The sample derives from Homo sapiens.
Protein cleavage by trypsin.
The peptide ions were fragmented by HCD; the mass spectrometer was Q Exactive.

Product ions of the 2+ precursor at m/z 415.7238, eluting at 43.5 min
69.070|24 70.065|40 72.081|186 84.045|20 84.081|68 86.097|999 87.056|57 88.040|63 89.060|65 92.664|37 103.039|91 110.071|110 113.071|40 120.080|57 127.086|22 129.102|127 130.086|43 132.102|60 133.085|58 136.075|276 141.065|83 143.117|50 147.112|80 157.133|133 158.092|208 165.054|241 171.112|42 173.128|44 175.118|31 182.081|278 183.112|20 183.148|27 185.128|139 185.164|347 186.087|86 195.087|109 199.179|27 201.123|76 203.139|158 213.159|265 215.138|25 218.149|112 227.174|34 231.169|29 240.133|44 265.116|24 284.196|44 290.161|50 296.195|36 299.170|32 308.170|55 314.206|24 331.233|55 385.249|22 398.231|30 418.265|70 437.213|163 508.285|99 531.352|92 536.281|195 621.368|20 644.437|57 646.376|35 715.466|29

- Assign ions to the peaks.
  182.081 is y(1), 195.087 is b(2), 308.170 is b(3), 437.213 is b(4), 536.281 is b(5), 290.161 is b(3)-H2O, 508.285 is a(5), 72.081 is immonium V, 84.045 is immonium E-H2O, 86.097 is immonium L/I, 110.071 is immonium H, 136.075 is immonium Y

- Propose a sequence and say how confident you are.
  1) HGLEVIY (prob. 95%)

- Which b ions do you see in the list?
  b2, b3, b4 and b5.

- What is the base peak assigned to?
  m/z 86.097 is assigned as immonium L/I, that is, the immonium ion of leucine or isoleucine.